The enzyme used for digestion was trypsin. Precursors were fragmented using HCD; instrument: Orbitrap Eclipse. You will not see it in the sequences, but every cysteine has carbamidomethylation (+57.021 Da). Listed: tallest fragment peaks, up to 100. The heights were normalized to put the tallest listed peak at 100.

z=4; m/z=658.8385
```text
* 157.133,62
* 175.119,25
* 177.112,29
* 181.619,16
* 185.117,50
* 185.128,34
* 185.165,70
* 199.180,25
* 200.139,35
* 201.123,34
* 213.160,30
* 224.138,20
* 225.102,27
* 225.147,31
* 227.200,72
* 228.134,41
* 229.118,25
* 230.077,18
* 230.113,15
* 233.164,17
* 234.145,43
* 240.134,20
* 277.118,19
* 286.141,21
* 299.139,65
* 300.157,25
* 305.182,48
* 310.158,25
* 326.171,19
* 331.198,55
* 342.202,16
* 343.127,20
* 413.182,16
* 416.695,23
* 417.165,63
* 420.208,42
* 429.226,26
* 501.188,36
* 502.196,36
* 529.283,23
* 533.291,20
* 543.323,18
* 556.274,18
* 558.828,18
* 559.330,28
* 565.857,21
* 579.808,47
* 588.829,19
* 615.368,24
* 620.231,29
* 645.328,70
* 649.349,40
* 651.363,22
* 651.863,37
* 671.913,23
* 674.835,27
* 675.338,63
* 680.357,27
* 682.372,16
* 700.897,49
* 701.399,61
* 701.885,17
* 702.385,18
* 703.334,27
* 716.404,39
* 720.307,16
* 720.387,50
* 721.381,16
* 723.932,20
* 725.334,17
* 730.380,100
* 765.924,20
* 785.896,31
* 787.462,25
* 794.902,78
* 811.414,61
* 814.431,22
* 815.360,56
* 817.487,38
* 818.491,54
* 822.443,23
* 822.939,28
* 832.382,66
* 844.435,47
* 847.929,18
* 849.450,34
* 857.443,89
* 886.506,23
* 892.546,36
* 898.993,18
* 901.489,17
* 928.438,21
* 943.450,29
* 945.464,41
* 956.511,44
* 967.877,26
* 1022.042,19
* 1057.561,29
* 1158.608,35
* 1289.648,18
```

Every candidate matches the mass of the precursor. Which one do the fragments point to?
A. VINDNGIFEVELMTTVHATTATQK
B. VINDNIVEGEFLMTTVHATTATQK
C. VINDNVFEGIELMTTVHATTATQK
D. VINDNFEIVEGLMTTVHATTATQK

D fits best.

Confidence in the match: 99%
Identified fragments: 185.165 (a2), 213.160 (b2), 286.141 (internal VEG), 300.157 (internal EGL), 342.202 (internal EIV), 429.226 (y8(2+)), 529.283 (y10(2+)), 556.274 (b5), 579.808 (y11(2+)), 645.328 (y12(2+)), 649.349 (y6), 703.334 (b6), 720.387 (y7), 721.381 (y14-H2O(2+)), 730.380 (y14(2+)), 785.896 (y15-H2O(2+)), 794.902 (y15(2+)), 815.360 (b7-NH3), 832.382 (b7), 844.435 (y16(2+)), 857.443 (y8), 928.438 (b8-NH3), 945.464 (b8), 956.511 (y9), 1057.561 (y10), 1158.608 (y11), 1289.648 (y12)
Likely co-fragmented peptide: AILSRLYGKNILMVANEVGRLPPTFLDASK (5+), giving 185.128 (b2), 234.145 (y2), 305.182 (y3), 420.208 (y4), 533.291 (y5), 680.357 (y6), 817.487 (b7)